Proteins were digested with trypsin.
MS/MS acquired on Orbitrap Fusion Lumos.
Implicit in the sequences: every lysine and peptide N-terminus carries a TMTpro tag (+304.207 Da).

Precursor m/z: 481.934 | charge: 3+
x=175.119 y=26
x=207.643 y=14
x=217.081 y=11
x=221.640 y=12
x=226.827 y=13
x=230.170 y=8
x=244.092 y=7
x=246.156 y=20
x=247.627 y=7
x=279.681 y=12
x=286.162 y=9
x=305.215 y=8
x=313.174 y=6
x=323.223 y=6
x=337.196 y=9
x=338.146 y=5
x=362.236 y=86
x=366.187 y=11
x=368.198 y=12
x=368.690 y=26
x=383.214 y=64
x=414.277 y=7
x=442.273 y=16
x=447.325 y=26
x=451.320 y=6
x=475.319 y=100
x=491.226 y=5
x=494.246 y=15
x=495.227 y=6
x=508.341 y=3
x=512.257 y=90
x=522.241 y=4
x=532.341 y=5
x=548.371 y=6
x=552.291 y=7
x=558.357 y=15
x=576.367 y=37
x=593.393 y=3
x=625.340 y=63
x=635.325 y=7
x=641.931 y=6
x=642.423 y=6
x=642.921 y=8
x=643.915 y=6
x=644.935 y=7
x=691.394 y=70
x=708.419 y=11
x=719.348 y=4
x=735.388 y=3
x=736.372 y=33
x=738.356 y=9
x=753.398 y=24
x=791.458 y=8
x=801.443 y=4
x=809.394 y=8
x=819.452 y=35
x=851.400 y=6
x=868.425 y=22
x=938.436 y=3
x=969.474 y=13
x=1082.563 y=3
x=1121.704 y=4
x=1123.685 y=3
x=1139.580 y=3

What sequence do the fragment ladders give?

Precursor at m/z 481.934 and 3+, hence neutral mass 1442.780 Da.

y fragments, read from the C-terminus, starting with one water and one proton (19.018):
y1 175.119: +156.101 = R
y2 246.156: +71.037 = A
y3 383.214: +137.058 = H
y4 512.257: +129.043 = E
y5 625.340: +113.083 = L/I
y6 753.398: +128.058 = Q
y7 868.425: +115.027 = D
y8 969.474: +101.049 = T
y9 1082.563: +113.089 = L/I
MH+ exceeds the last y ion by 361.22, corresponding to G with the terminal +304.21

b ladder, starting at 1.007 for a proton, read from the N-terminus:
b1 362.236: +361.229 = G with the terminal +304.21
b2 475.319: +113.083 = L/I
b3 576.367: +101.048 = T
b4 691.394: +115.027 = D
b5 819.452: +128.058 = Q

Spectrum assigned to GITDQLEHAR (calc. 1442.780 Da). Caveat: nothing in these steps tells L from I.

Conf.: near certain
Annotated peaks:
y1	175.119
int(TD)	217.081
int(DQ)	244.092
y2	246.156
y4-H2O++	247.627
intact tag	305.215
y5++	313.174
int(EHA)	338.146
b1	362.236
y3-NH3	366.187
y6-H2O++	368.198
y6-NH3++	368.690
y3	383.214
a2	447.325
b2	475.319
y4-H2O	494.246
y4-NH3	495.227
y4	512.257
a3	548.371
b3-H2O	558.357
b3	576.367
y5	625.340
b4	691.394
y6-H2O	735.388
y6-NH3	736.372
y6	753.398
a5	791.458
b5-H2O	801.443
b5	819.452
y7-NH3	851.400
y7	868.425
y8	969.474
y9	1082.563